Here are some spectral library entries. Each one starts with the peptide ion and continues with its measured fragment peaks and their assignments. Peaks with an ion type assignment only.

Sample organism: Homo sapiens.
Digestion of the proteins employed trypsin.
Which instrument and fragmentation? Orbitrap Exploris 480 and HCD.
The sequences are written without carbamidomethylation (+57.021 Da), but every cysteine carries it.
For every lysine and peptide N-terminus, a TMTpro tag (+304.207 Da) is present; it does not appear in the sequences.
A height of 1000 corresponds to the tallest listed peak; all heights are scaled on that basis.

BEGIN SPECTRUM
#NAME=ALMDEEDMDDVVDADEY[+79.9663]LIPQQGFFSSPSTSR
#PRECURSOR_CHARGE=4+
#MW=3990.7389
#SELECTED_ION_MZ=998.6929
m/z	RA	Annotation
1667.7455	80	b12
1569.6804	149	b11 13C
1568.6771	85	b11
1470.6116	282	b10 13C
1469.6082	232	b10
1425.6732	1000	y13
1239.5541	77	b8
1200.5613	262	y11
1108.5139	528	b7
1090.5027	68	b7-H2O
1073.5068	293	y10 13C
1072.5034	289	y10
1015.4824	91	y9
993.4869	294	b6
868.4136	280	y8
864.4435	346	b5
735.4014	389	b4
721.3455	198	y7
713.8420	313	y13++ 13C
713.3401	288	y13++
634.3145	156	y6
620.3746	466	b3
601.1894	120	int(DEY[+79.9663]L)
559.1424	104	int(ADEY[+79.9663])
547.2827	238	y5
489.3347	311	b2
489.1456	106	int(DEED)
488.1057	301	int(DEY[+79.9663])
477.1284	110	int(DMDD)
431.1402	86	int(DADE)
376.2511	180	b1
373.0791	122	int(EY[+79.9663])
362.1017	165	int(DMD)
354.1771	172	int(PQQ)
247.0744	89	int(MD)
245.0766	289	int(DE)
226.1186	315	int(PQ)
219.0795	70	int(MD-CO)
216.0419	78	immonium Y(ph)
198.1234	104	int(PQ-CO)
187.0711	81	int(DA)
175.1187	76	y1
136.0754	229	immonium Y
120.0805	257	immonium F
104.0526	345	immonium M
102.0546	252	immonium E
END SPECTRUM
Certainty: firm, 99%

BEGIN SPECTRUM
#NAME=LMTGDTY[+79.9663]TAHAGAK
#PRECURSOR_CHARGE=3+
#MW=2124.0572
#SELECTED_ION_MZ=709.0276
m/z	RA	Annotation
1338.5983	253	b9
1320.5867	90	b9-H2O
1267.5609	98	b8
1249.5518	73	b8-H2O
1166.5148	87	b7
923.4829	224	b6
905.4721	97	b6-H2O
858.5120	72	y6
854.3914	54	y13++
822.4349	320	b5
802.3619	52	b12++
787.4748	257	y5
773.8504	52	b11++
738.3321	136	b10++
707.4094	56	b4
652.3226	70	y9++
650.4159	623	y4
650.3896	89	b3
579.3789	625	y3
549.3392	154	b2
522.3572	114	y2
451.3203	176	y1
418.2992	204	b1
394.2414	179	y5++
305.2151	84	tag ion
216.0424	192	immonium Y(ph)
209.1037	150	int(AH)
181.1085	66	int(AH-CO)
110.0712	1000	immonium H
END SPECTRUM
Certainty: firm, 99%

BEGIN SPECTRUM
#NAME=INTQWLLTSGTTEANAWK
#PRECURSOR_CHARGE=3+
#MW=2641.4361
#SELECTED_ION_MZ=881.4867
m/z	RA	Annotation
1281.6785	130	y9
1173.6938	141	b7
1060.6096	305	b6
947.5256	342	b5
893.5146	126	y5
822.4780	146	y4
761.4466	1000	b4
637.3993	405	y2
451.3191	673	y1
418.2986	205	b1
159.0915	613	immonium W
END SPECTRUM
Certainty: firm, 99%

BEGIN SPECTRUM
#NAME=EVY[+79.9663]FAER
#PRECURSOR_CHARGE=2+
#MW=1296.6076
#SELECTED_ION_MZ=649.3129
m/z	RA	Annotation
1123.4934	109	b6
994.4514	215	b5
923.4160	209	b4
864.3558	220	y6
776.3479	252	b3
640.2992	263	parent-H2O++
533.3214	158	b2
522.2626	141	y4
434.2537	243	b1
175.1173	1000	y1
158.0911	155	y1-NH3
136.0743	242	immonium Y
120.0795	451	immonium F
112.0858	125	immonium R-NH3
102.0539	139	immonium E
END SPECTRUM
Certainty: firm, 99%

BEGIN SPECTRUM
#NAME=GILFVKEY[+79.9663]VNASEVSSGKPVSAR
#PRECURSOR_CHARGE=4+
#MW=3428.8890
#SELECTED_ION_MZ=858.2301
m/z	RA	Annotation
1192.6934	452	y9
1105.6637	224	y8
1082.5311	191	y17++
1073.5272	184	y17-H2O++
896.4958	227	y15++
869.4938	423	b9++
853.9765	576	parent-NH3++++
853.7245	461	parent-H2O++++
846.9624	518	y14++
834.5389	518	b5
833.9857	1000	parent-H3PO4++++ 13C
833.7339	277	parent-H3PO4++++
819.9595	213	b8++
789.9401	340	y13++
754.4224	283	y12++
735.4711	564	b4
698.4451	327	b7++
646.3857	404	y10++
633.9244	670	b6++
596.8511	281	y9++
588.4029	529	b3
529.3091	824	y5
475.3194	422	b2
447.3246	186	a2
362.2357	233	b1
333.1880	184	y3
305.2145	375	tag ion
175.1187	684	y1
136.0754	349	immonium Y
120.0806	392	immonium F
102.0547	209	immonium E
END SPECTRUM
Certainty: firm, 99%

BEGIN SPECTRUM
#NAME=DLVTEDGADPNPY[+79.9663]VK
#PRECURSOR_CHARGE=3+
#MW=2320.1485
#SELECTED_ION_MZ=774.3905
m/z	RA	Annotation
1431.6902	37	b11
1220.5948	286	b9
1202.5846	38	b9-H2O
1105.5670	65	b8
1101.5646	40	y6
1034.5294	58	b7
1004.5146	31	y5
977.5097	102	b6
890.4687	361	y4
872.4579	28	y4-H2O
862.4839	63	b5
793.4169	73	y3
733.4407	98	b4
715.4306	48	b4-H2O
632.3925	258	b3
551.2868	101	y6++
550.3868	174	y2
533.3245	142	b2
502.7597	26	y5++
451.3188	189	y1
445.7386	1000	y4++
440.1576	32	int(PY[+79.9663]V)
420.2412	110	b1
346.1243	35	int(TED)
341.0896	131	int(PY[+79.9663])
313.0946	93	int(PY[+79.9663]-CO)
244.0925	35	int(DGA)
231.0974	27	int(TE)
212.1027	142	int(PN)
184.1077	61	int(PN-CO)
102.0546	34	immonium E
END SPECTRUM
Certainty: firm, 99%